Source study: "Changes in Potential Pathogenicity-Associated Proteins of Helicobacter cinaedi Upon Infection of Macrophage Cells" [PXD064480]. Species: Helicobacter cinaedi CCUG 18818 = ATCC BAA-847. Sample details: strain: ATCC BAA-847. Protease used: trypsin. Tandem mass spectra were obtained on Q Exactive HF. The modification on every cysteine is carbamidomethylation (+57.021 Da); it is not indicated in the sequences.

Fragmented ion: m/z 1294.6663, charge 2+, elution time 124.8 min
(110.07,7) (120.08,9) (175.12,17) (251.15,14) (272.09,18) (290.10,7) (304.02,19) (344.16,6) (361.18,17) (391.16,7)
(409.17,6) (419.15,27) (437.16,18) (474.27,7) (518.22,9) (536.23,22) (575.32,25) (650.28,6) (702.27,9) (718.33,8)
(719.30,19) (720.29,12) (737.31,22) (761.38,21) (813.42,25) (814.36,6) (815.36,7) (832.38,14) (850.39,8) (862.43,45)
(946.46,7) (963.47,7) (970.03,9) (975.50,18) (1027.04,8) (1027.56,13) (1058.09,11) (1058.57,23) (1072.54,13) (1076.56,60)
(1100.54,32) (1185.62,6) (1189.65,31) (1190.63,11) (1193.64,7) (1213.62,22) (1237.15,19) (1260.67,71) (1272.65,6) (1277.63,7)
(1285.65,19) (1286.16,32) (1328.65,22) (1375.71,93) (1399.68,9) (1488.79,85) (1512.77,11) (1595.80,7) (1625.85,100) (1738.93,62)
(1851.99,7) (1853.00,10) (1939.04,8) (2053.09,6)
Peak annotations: imm H at 110.07 | imm F at 120.08 | y1 at 175.12 | LH internal at 251.15 | b3-H2O at 272.09 | b3 at 290.10 | y3-NH3 at 344.16 | y3 at 361.18 | a4 at 409.17 | b4-H2O at 419.15 | b4 at 437.16 | y4 at 474.27 | b5-H2O at 518.22 | b5 at 536.23 | y5 at 575.32 | b6 at 650.28 | b7-H2O at 719.30 | b7-NH3 at 720.29 | b7 at 737.31 | y7 at 761.38 | y15²⁺ at 813.42 | b8-H2O at 832.38 | b8 at 850.39 | y8 at 862.43 | b9-NH3 at 946.46 | b9 at 963.47 | y18²⁺ at 970.03 | y9 at 975.50 | y19²⁺ at 1027.04 | a10 at 1072.54 | y10 at 1076.56 | b10 at 1100.54 | a11 at 1185.62 | y11 at 1189.65 | y22²⁺ at 1193.64 | b11 at 1213.62 | y23²⁺ at 1237.15 | y12 at 1260.67 | parent-H2O²⁺ at 1285.65 | parent-NH3²⁺ at 1286.16 | b12 at 1328.65 | y13 at 1375.71 | b13 at 1399.68 | y14 at 1488.79 | b14 at 1512.77 | b15-H2O at 1595.80 | y15 at 1625.85 | y16 at 1738.93 | y18 at 1939.04 | y19 at 2053.09
Proposed peptides:
#1 DSSFVNSILHLDALTITGETLGER	near certain, 99%
Modified residues: none
Theoretical neutral mass: 2587.3130 Da
Explained intensity: 89%
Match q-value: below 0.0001
From protein: Dihydroxy-acid dehydratase (ilvD, A0AAI8QGD6)
Measured neutral mass: 2587.318 Da
Residues whose order the peaks leave open: G18-E19, G22-E23